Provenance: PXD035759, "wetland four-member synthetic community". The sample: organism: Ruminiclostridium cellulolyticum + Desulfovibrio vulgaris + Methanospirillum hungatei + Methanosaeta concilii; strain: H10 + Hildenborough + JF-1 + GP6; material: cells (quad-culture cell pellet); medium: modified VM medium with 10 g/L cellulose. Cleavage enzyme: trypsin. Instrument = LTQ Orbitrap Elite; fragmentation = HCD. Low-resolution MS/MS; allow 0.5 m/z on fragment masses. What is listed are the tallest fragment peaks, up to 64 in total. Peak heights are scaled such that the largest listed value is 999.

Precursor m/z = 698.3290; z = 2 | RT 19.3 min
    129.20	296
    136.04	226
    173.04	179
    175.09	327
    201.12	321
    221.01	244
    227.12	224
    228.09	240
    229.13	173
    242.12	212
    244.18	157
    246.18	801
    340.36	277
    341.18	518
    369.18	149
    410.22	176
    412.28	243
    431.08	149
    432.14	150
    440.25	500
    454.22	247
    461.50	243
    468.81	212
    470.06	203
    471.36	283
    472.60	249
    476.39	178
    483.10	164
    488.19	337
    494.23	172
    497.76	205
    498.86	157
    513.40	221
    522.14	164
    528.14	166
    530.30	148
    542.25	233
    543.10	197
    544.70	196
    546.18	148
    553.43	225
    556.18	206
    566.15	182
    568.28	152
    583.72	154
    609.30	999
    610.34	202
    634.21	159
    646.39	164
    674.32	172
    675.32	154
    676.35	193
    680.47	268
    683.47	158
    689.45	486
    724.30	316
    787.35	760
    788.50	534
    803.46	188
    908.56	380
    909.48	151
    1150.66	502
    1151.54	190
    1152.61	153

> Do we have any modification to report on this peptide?
No modifications to list.

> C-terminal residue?
Arginine (R).

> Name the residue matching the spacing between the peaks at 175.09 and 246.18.
The peaks are 71.09 apart, matching alanine (A) with residue mass 71.04.

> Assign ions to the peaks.
175.09	y1
246.18	y2
609.30	y5
724.30	y6
908.56	y8
244.18	b2
488.19	b4
787.35	b7
1150.66	b10
228.09	y2-H2O
227.12	b2-NH3
542.25	b5-NH3
689.45	parent-H2O^2
136.04	imm Y
610.34	y5 13C
909.48	y8 13C
1151.54	b10 13C

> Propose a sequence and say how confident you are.
SREDAIDYAEAR (0.99)

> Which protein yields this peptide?
Argininosuccinate synthase (argG, B8I1A1, Ruminiclostridium cellulolyticum), residues 152 to 163.

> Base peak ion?
m/z 609.30 is due to y5, that is, the last 5 residues (YAEAR), charge 1+.

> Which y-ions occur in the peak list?
y1, y2, y5, y6 and y8.

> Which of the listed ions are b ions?
b2, b4, b7 and b10.